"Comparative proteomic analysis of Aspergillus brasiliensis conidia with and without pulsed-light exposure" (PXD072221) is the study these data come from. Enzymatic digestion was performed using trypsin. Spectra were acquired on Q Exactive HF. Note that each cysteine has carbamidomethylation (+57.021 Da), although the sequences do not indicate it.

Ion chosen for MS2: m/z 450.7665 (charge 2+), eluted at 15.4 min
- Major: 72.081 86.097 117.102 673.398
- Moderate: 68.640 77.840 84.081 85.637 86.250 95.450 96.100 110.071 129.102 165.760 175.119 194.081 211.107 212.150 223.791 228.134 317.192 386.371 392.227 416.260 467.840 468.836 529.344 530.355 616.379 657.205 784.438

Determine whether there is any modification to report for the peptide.
No modifications to list.

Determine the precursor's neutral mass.
Mass (neutral) 899.518 Da, computed as (m/z − 1.00728) × 2.

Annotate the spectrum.
y1 +R at 175.119 | y3 +AA at 317.192 | y4 +V at 416.260 | y5 +I at 529.344 | y6 +S at 616.379 | y7 +G at 673.398 | b2 +VQ at 228.134 | y8-NH3 at 784.438 | y8-H2O(2+) at 392.227 | b2-NH3 at 211.107 | V immonium at 72.081 | L/I immonium at 86.097

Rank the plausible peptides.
{"VQGSIVAAR": 0.99}

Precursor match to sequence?
The mass error is -0.5 ppm, as the calculated m/z is 450.7667.

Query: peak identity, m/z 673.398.
The signal at m/z 673.398 corresponds to y7, namely the last 7 residues (GSIVAAR), charge 1+.